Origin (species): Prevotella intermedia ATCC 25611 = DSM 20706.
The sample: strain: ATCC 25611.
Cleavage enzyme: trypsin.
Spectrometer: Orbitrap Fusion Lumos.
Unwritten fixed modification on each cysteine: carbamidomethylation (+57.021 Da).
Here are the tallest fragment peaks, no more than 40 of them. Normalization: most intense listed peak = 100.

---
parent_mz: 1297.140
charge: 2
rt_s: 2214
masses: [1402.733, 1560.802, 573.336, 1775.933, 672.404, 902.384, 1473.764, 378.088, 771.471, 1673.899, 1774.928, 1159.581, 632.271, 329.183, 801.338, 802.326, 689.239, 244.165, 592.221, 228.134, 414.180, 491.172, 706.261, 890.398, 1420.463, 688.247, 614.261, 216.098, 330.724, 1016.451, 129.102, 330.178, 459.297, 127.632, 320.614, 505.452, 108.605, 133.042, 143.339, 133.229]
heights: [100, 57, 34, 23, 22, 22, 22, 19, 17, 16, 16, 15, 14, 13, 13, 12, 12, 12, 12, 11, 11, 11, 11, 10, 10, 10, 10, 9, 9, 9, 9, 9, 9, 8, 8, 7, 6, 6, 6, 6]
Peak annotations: y1-H2O (129.102), imm C(cam) (133.042), internal NT (216.098), b2 (228.134), y2 (244.165), b3 (329.183), internal NSK (330.178), internal CCG (378.088), y4 (459.297), internal CCGL (491.172), y5 (573.336), internal PSTNTM (632.271), y6 (672.404), b6-H2O (688.247), b6-NH3 (689.239), b6 (706.261), y7 (771.471), b7-H2O (801.338), b7-NH3 (802.326), b8-H2O (902.384), b9-NH3 (1016.451), y13 (1402.733), y14 (1473.764), y15 (1560.802), y16 (1673.899), y17 (1774.928), y17 M+1 (1775.933)
Best candidate: INTCCGLTISAPSTNTMVVNSKPK [almost certain]
Formula: C107H185N31O37S3 | Calculated mass: 2592.2710 Da | Cleavages seen: 13 of 23 | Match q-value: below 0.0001 | Measured neutral mass: 2592.265 Da | Stretches of unproven order: I1-N2, C4-G6, P12-M17, S21-K22, P23-K24